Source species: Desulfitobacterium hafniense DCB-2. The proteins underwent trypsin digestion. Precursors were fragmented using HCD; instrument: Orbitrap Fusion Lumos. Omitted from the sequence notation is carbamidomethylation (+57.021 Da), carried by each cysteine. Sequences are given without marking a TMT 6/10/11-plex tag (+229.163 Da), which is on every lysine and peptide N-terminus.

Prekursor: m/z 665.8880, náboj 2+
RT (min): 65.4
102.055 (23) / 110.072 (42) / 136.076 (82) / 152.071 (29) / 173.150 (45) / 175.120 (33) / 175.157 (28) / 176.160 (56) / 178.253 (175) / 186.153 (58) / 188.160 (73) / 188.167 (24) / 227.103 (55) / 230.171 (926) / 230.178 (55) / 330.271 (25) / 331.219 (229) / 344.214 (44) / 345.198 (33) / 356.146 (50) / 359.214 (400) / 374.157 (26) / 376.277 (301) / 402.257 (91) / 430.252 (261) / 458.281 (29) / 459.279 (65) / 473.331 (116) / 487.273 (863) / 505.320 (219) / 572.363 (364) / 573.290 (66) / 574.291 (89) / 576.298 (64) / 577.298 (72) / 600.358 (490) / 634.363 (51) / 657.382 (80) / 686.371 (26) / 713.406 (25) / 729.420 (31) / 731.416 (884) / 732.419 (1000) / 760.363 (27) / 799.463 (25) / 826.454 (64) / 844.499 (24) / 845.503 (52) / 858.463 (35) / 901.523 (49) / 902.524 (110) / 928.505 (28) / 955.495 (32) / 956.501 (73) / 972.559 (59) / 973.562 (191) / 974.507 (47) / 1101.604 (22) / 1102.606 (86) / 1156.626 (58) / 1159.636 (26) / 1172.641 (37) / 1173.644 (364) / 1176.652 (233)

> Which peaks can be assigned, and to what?
whole tag 230.171
y4 731.416
b3 487.273
b4 600.358
b1 359.214
a4 572.363
y1 376.277
b2 430.252
a1 331.219
y2 505.320
a2 402.257
a3 459.279
b6 826.454
y7 972.559
int(PE) 227.103
y3 634.363
int(PEE) 356.146
y6 901.523
b7 955.495
y4-H2O 713.406
y5 844.499
imm(E) 102.055

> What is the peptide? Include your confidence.
EAGIPEEK - 99%

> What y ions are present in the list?
y1, y2, y3, y4, y5, y6 and y7.